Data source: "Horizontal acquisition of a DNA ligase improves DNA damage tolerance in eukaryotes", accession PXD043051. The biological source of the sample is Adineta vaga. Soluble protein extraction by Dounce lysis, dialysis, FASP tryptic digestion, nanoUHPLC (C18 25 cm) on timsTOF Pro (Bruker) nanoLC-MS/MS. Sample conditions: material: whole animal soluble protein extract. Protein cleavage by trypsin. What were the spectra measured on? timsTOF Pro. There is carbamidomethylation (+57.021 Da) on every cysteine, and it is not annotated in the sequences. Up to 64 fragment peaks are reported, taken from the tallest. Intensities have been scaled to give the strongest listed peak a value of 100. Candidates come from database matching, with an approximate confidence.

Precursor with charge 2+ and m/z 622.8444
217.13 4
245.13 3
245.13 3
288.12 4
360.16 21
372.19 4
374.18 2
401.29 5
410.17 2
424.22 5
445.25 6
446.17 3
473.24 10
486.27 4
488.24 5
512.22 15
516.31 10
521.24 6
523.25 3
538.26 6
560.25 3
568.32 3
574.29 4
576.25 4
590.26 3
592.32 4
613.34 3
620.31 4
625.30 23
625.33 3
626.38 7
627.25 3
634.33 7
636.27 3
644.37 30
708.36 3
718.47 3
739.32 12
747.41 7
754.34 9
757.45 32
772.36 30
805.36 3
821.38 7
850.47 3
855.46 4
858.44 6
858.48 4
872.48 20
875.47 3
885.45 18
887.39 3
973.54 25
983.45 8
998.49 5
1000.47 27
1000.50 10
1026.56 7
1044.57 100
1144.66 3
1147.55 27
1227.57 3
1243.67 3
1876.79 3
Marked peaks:
y3 401.29
y4 516.31
y5 644.37
y6 757.45
y7 872.48
y8 973.54
y9 1044.57
b5 488.24
y7-NH3 855.46
y9-H2O 1026.56
ID: TVATDIQDLLR
Match probability: 0.99
Elemental formula: C53H93N15O19